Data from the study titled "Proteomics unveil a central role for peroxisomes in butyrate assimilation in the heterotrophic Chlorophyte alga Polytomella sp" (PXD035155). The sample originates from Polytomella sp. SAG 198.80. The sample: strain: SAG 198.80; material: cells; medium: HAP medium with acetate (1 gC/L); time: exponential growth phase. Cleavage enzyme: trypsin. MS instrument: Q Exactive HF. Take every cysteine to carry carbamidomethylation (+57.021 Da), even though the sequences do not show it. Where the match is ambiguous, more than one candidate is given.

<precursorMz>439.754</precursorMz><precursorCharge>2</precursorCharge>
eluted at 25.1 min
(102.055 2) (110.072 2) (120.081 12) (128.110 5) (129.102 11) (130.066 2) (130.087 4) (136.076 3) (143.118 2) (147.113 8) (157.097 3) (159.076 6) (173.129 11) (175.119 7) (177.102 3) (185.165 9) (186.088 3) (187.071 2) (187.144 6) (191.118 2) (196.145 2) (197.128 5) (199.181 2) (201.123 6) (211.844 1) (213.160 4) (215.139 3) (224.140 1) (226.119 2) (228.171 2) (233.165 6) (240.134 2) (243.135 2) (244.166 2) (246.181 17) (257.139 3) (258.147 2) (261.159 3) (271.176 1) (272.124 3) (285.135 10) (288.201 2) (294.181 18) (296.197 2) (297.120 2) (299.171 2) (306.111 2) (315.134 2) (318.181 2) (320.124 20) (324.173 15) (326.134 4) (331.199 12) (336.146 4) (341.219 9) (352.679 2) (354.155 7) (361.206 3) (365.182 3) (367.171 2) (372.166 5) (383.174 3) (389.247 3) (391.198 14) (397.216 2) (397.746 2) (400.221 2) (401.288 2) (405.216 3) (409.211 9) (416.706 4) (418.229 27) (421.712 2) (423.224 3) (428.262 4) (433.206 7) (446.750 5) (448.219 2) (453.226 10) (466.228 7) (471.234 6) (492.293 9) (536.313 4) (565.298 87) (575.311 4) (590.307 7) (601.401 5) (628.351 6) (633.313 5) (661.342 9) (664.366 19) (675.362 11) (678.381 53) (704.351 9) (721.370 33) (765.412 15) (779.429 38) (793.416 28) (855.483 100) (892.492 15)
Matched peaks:
  147.113 y1 +K
  246.181 y2 +V
  361.206 y3 +D
  418.229 y4 +G
  565.298 y5 +F
  678.381 y6 +I
  779.429 y7 +T
  201.123 b2 +VT
  129.102 y1-18
  130.087 y1-17
  228.171 y2-18
  400.221 y4-18
  296.197 b3-18
  173.129 a2
  272.124 int GDV
  318.181 int IFG
  320.124 int FGD
  433.206 int IFGD
  120.081 Imm-F
Putative peptide: VTIFGDVK
Probability correct: 99%
Chemical formula: C41H67N9O12; Source protein: CREG-like beta-barrel domain-containing protein (PPAR00522_LOCUS5448, A0A7S0YCM5); Stretches of unproven order: none